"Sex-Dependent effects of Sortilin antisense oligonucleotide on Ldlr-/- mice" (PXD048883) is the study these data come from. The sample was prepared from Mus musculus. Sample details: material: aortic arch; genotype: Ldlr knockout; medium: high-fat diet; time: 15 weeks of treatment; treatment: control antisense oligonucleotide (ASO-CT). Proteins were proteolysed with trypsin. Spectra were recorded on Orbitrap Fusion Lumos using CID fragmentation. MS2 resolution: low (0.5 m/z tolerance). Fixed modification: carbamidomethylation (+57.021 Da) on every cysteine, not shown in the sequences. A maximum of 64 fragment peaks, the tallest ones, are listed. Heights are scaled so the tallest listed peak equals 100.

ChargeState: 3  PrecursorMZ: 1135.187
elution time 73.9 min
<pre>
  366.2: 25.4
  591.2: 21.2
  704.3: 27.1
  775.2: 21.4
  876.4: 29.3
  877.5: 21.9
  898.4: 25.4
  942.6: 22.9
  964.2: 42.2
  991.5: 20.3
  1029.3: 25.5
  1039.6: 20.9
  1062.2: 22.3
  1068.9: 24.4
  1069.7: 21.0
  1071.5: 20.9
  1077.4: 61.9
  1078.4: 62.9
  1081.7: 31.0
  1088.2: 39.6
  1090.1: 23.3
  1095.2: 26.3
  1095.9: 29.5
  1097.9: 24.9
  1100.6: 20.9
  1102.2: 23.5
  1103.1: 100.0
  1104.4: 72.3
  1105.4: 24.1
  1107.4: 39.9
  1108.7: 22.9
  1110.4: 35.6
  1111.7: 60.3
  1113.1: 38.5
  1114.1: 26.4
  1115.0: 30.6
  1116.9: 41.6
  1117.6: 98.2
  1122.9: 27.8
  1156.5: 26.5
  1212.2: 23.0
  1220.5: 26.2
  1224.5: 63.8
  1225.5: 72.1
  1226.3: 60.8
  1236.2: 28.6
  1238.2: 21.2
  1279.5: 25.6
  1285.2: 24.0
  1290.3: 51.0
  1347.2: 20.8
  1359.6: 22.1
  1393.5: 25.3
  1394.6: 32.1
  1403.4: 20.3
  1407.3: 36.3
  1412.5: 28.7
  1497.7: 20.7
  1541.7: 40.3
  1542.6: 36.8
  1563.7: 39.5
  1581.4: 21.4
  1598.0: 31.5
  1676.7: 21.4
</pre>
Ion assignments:
964.2	y9
1077.4	y10 +L
1224.5	y11 +F
1071.5	y19^2+
1290.3	y23^2+
1102.2	y29^3+
1563.7	b14
1676.7	b15 +L
1220.5	b21^2+
1285.2	b22^2+ +E
1359.6	b12-H2O
591.2	y6 or b5
1407.3	y25^2+ or b24^2+
Possible peptides:
- VITNYFSAHDNDAN[Deamidated]LQM[Oxidation]DIFLEEDGNVSSK 55%
- VITNYFSAHDN[Deamidated]DANLQM[Oxidation]DIFLEEDGNVSSK 15%
- VITNYFSAHDNDANLQM[Oxidation]DIFLEEDGNVSSK at M+1 5%
- VITNYFSAHDNDANLQ[Deamidated]M[Oxidation]DIFLEEDGNVSSK 5%
Organism: Mus musculus
Observed mass: 3402.539 Da